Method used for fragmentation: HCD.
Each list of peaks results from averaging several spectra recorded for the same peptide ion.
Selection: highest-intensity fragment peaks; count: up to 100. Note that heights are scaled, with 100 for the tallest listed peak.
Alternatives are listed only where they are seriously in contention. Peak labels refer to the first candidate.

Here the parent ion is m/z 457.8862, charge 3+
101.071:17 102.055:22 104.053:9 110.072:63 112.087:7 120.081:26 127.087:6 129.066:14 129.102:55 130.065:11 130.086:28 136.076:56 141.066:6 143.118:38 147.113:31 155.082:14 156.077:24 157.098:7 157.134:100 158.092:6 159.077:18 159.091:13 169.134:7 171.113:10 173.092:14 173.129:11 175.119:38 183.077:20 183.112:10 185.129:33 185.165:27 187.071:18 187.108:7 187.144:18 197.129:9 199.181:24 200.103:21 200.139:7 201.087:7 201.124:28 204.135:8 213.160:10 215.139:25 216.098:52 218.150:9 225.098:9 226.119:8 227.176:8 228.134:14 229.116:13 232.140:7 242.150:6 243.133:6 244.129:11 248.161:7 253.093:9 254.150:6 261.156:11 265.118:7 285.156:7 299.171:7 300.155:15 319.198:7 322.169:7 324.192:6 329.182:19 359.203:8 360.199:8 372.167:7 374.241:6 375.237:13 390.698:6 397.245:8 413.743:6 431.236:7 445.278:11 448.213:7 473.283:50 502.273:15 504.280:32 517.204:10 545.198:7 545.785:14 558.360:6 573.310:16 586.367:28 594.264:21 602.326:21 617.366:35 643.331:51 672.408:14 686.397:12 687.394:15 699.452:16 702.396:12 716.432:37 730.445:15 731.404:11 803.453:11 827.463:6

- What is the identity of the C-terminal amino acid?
  Arginine (R)

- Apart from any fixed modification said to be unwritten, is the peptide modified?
  Negative.

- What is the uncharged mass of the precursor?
  Multiplying (m/z − 1.00728) by 3 gives a neutral mass of 1370.637 Da.

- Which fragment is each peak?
  102.055 immonium E
110.072 immonium H
112.087 immonium R-NH3
136.076 immonium Y
157.134 a2
158.092 y1-NH3
159.091 immonium W
175.119 y1
185.129 b2
322.169 y5++
360.199 y3
372.167 int. WAN
390.698 y6++
448.213 y7++
545.198 int. YEDH
594.264 y9++
643.331 y5

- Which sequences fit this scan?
  AIYEDHPWANR (confidence 99%)